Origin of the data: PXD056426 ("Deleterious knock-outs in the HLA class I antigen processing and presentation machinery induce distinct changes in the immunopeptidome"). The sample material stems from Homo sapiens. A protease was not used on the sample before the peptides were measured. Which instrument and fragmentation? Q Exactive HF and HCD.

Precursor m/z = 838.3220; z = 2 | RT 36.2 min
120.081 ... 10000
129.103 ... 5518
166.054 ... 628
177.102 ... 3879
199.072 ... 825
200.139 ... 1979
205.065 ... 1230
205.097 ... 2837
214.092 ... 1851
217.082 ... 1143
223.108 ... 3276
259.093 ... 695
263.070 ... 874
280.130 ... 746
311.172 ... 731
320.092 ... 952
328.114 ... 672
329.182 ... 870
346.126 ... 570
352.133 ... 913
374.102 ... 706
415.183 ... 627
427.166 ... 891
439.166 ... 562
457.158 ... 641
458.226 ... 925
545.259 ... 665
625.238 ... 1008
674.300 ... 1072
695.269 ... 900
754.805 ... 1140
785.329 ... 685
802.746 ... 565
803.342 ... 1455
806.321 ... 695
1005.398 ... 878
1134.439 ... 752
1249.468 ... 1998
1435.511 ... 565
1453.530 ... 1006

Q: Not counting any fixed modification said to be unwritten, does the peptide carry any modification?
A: Yes. Modification list: oxidation on M12.

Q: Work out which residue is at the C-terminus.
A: The residue is glycine (G).

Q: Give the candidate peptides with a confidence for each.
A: AKEESEESDEDM[Oxidation]GFG (prob. 99%)

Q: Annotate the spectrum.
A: imm. F (120.08), y2 (223.11), y2-H2O (205.10), b11 (1249.47), b2 (200.14), b7 (803.34), int(M[Oxidation]G) (205.07), int(ES) (217.08), b6 (674.30), b11++ (625.24), b13 (1453.53), int(DM[Oxidation]G) (320.09), b4 (458.23), int(M[Oxidation]GF) (352.13), y4 (427.17), b9 (1005.40), int(DM[Oxidation]) (263.07), b3 (329.18), int(ES-H2O) (199.07), b10 (1134.44), y3 (280.13), b3-H2O (311.17), int(EE) (259.09), precursor-CH4SO++ (806.32), b7-H2O (785.33), int(EES-H2O) (328.11), b5 (545.26), int(EES) (346.13), b13-H2O (1435.51)

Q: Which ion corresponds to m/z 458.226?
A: m/z 458.226 is b4: the first 4 residues (AKEE), charge 1+.

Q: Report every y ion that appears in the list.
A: y2, y3 and y4.